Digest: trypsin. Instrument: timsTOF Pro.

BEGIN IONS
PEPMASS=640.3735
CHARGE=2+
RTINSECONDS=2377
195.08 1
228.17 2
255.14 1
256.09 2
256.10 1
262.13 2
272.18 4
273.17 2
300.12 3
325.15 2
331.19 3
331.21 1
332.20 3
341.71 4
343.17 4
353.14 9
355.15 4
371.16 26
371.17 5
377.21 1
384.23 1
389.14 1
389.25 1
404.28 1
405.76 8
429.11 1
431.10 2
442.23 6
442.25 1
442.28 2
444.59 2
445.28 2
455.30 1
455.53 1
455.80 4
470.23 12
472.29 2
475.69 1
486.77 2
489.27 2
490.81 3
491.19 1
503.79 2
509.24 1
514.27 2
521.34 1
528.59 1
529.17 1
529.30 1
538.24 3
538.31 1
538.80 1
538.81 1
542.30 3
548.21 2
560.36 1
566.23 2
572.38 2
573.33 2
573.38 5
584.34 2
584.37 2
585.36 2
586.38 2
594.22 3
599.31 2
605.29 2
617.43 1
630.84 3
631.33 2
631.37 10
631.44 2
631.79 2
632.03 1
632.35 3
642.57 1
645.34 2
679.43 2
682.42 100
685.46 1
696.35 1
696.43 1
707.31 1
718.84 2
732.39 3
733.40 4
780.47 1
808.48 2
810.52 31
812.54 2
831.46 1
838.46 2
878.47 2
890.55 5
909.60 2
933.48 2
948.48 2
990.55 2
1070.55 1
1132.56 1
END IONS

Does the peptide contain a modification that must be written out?
Yes: cyclisation to pyroglutamate on the N-terminus.

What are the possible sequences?
[-17.0265]-QTSAVKPLSLPR, almost certain

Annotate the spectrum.
255.14 -> y(2)-17 | 272.18 -> y(2) | 300.12 -> b(3) | 341.71 -> y(6)^2+ | 353.14 -> b(4)-18 | 371.16 -> b(4) | 405.76 -> y(7)^2+ | 442.23 -> a(5) | 455.30 -> y(8)^2+ | 470.23 -> b(5) | 472.29 -> y(4) | 490.81 -> y(9)^2+ | 585.36 -> y(5) | 631.37 -> parent-18^2+ | 682.42 -> y(6) | 810.52 -> y(7) | 878.47 -> b(9)-17 | 909.60 -> y(8) | 990.55 -> b(10)-18

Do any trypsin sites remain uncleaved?
Zero missed sites.

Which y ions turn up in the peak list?
y2, y4, y5, y6, y7, y8 and y9.

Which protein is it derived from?
Granzyme B (LOC508646, F1MTF4), residues 120 to 131.